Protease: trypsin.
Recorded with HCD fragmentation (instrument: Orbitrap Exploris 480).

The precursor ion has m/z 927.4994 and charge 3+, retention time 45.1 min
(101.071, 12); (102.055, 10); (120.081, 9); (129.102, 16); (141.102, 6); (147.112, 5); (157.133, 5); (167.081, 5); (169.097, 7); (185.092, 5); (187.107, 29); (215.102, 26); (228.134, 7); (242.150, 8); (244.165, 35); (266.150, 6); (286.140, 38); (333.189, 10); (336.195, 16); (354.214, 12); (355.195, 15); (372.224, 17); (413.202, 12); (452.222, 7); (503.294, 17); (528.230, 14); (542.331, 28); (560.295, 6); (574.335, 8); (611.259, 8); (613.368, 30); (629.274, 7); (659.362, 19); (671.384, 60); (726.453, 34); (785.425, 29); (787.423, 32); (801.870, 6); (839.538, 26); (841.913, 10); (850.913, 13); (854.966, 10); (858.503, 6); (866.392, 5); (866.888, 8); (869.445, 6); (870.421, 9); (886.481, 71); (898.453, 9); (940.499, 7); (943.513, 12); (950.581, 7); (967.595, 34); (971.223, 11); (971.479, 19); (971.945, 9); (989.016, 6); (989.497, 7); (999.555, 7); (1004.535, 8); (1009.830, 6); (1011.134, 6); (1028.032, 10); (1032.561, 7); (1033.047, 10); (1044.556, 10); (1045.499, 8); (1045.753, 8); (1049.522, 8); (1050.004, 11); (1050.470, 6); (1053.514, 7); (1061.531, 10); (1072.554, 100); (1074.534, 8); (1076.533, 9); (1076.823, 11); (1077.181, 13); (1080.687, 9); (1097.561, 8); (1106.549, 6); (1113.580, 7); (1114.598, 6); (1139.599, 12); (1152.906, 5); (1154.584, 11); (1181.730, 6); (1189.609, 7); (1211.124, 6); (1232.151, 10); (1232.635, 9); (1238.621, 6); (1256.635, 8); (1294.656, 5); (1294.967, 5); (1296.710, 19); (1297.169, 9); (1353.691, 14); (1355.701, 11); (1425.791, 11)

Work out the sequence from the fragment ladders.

A precursor at m/z 927.4994 with charge 3+ means a neutral mass of 2779.476 Da.

Series: y; read from: C-terminus; start: water plus a proton (19.018):
y1 147.112: +128.094 = K
y2 244.165: +97.053 = P
y3 372.224: +128.059 = Q
y5 542.331: +170.107 = perhaps A + V, or G + L/I (order unknown)
y6 613.368: +71.037 = A
y7 726.453: +113.085 = L/I
y8 839.538: +113.085 = L/I
y9 967.595: +128.057 = Q
y10 1080.687: +113.092 = L/I
y11 1181.730: +101.043 = T
y13 1425.791: +244.061 = perhaps D + E (order unknown)
Going from the last y ion to the whole peptide (MH+): 1354.69 = a gap, not read here

b series, reading in from the N-terminus, initial value a proton (1.007):
b(n) 560.295: +559.288 = a gap, not read here
b(n) 659.362: +99.067 = V
b(n) 787.423: +128.061 = Q
b(n) 886.481: +99.058 = V
b(n) 943.513: +57.032 = G
b(n) 1072.554: +129.041 = E
b(n) 1256.635: +184.081 = perhaps P + S (order unknown)
b(n) 1355.701: +99.066 = V

These steps get as far as (559.288 Da)VQVGE(184.081 Da)V(244.061 Da)TLQLLA(170.107 Da)QPK, leaving the gaps open. Read L as L or I.

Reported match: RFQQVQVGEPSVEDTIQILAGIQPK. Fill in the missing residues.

559.288 Da is RFQQ, whose residues add up to 559.287.
184.081 Da is PS, whose residues add up to 184.085.
244.061 Da is ED, whose residues add up to 244.070.
170.107 Da is GI, whose residues add up to 170.106.
Peptide mass: 2779.487 Da (calculated).

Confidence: 0.90
Peak assignments: 101.071 -> immonium Q, 102.055 -> immonium E, 120.081 -> immonium F, 129.102 -> y1-18, 147.112 -> y1, 167.081 -> internal-PS-18, 169.097 -> internal-SV-18, 185.092 -> internal-PS, 187.107 -> internal-SV, 228.134 -> internal-QV, 242.150 -> internal-IQ, 244.165 -> y2, 354.214 -> y3-18, 355.195 -> y3-17, 372.224 -> y3, 413.202 -> internal-EPSV, 528.230 -> internal-PSVED, 542.331 -> y5, 560.295 -> b4, 613.368 -> y6, 629.274 -> internal-PSVEDT, 659.362 -> b5, 726.453 -> y7, 787.423 -> b6, 839.538 -> y8, 841.913 -> b15-18^2, 850.913 -> b15^2, 854.966 -> y16^2, 886.481 -> b7, 898.453 -> b16-18^2, 943.513 -> b8, 950.581 -> y9-17, 967.595 -> y9, 971.479 -> b17^2, 989.016 -> y19-17^2, 1028.032 -> b18^2, 1044.556 -> a9, 1072.554 -> b9, 1080.687 -> y10, 1139.599 -> b21-18^2, 1181.730 -> y11, 1238.621 -> b11-18, 1256.635 -> b11, 1355.701 -> b12, 1425.791 -> y13
Looks chimeric with: DVALGPEQFVLHRVPGLFSVDGQENLTNPAGLTGR, 4+, precursor 926.74. Ions: 215.102 -> b2, 286.140 -> b3, 333.189 -> y3, 503.294 -> y5, 574.335 -> y6, 671.384 -> y7, 785.425 -> y8, 999.555 -> y10